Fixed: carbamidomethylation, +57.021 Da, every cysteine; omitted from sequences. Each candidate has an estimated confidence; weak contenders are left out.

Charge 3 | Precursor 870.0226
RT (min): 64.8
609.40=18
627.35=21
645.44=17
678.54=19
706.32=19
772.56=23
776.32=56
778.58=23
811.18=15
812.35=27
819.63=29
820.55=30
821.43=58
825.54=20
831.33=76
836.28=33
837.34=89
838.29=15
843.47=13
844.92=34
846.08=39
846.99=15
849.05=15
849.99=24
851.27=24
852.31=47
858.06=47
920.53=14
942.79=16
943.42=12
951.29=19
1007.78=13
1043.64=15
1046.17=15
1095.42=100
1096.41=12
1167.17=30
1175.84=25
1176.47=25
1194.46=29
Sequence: GSLPPAALESS[+79.9663]DS[+79.9663]TNTTIEDEDAK
Confidence: 15%
Alternative assignments: GSLPPAALESS[+79.9663]DST[+79.9663]NTTIEDEDAK (confidence 15%); GSLPPAALES[+79.9663]SDS[+79.9663]TNTTIEDEDAK (confidence 10%); GSLPPAALES[+79.9663]S[+79.9663]DSTNTTIEDEDAK (confidence 10%)
The doubt is over which residue is modified.
Peak labels for the first candidate: 706.32 y6, 836.28 b9 or b16-H2O 2+, 837.34 p-H3PO4 3+, 843.47 y14 2+, 844.92 b16 2+, 920.53 y8, 951.29 y16 2+, 1007.78 y17 2+ or b19-H2O 2+, 1043.64 y18 2+, 1175.84 y21 2+

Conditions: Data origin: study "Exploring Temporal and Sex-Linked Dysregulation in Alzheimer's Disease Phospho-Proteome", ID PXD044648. The sample was sourced from Mus musculus. Global hippocampal phosphoproteome profiling of the 5XFAD familial Alzheimer's disease mouse model versus wild-type mice across three ages (three, six and nine months) with equal numbers of males and females. These runs belong to the nine-month time point. Conditions of this sample: material: hippocampus; time: 9 months of age; extract: TiO2-enriched phosphopeptides. The protease here was trypsin. How were the spectra acquired? On LTQ Orbitrap Elite, using CID. Low-resolution MS/MS; allow 0.5 m/z on fragment masses.